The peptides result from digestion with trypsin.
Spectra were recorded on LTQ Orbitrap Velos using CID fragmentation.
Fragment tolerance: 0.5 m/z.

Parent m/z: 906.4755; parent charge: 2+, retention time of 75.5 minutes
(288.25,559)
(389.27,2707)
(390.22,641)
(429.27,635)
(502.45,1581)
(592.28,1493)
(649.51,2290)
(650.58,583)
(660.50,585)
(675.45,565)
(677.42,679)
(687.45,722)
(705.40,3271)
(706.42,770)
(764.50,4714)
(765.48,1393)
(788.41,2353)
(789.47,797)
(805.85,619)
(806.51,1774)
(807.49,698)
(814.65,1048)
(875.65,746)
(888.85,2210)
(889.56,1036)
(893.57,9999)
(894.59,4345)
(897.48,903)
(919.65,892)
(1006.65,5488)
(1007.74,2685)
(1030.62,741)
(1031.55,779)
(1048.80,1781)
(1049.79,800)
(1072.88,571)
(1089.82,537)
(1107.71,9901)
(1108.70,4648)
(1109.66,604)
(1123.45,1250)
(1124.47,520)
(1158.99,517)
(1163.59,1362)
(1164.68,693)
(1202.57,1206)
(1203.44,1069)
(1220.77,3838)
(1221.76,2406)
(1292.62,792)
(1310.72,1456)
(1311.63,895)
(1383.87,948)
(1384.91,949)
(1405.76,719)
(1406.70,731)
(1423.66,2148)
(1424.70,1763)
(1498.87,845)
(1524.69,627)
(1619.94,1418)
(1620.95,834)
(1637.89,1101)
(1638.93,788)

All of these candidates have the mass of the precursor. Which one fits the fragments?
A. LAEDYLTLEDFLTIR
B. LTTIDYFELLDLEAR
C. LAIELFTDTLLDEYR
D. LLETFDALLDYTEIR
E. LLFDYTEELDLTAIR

Answer: A

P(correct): 99%
Marked peaks:
893.57: y7
1107.71: y9
1006.65: y8
764.50: y6
1108.70: y9 M+1
894.59: y7 M+1
1220.77: y10
705.40: b6
389.27: y3
1007.74: y8 M+1
1221.76: y10 M+1
788.41: b7-H2O
649.51: y5
1423.66: b12
806.51: b7
1424.70: b12 M+1
502.45: y4
592.28: b5
1310.72: b11
1619.94: b14-H2O
765.48: y6 M+1
1163.59: b10
1637.89: b14
814.65: y13²⁺
1384.91: y11 M+1
1383.87: y11
897.48: prec-H2O²⁺
1311.63: b11 M+1
919.65: b8
1498.87: y12
1620.95: b14-H2O M+1
1292.62: b11-H2O
1638.93: b14 M+1
1031.55: b9-NH3
706.42: b6 M+1
875.65: y7-H2O
1030.62: b9-H2O
687.45: b6-H2O
1405.76: b12-H2O
807.49: b7 M+1
1164.68: b10 M+1
677.42: a6
390.22: y3 M+1
429.27: b4
1524.69: b13
650.58: y5 M+1
288.25: y2
1089.82: y9-H2O